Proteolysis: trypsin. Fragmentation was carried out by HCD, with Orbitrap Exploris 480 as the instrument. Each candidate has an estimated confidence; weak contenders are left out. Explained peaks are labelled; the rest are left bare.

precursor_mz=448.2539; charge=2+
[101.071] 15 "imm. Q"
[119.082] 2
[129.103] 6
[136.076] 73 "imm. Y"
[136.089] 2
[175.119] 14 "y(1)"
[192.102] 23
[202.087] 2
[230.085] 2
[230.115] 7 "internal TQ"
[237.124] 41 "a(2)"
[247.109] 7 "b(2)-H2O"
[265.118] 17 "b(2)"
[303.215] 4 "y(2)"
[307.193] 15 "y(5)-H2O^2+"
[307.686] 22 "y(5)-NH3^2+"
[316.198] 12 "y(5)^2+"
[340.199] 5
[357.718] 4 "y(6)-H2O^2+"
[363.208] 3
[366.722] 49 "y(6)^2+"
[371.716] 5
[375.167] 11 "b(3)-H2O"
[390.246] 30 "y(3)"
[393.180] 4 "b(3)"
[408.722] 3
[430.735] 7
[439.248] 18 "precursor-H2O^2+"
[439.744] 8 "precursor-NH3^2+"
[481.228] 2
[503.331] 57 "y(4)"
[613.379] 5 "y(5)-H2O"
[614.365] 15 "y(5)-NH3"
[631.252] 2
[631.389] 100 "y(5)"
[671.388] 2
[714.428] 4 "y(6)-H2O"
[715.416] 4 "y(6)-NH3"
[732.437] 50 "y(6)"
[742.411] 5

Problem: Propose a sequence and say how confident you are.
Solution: YTQLSKR
Reliability: high

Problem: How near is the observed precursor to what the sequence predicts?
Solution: Computed m/z 448.2534, giving +1.0 ppm error.

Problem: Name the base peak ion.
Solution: The ion y(5) gives the peak at m/z 631.389; it corresponds to the last 5 residues (QLSKR), charge 1+.

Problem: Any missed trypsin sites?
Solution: The chain stayed uncut after K6, which makes 1.

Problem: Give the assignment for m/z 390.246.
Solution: Assignment for m/z 390.246: y(3), i.e. the last 3 residues (SKR), charge 1+.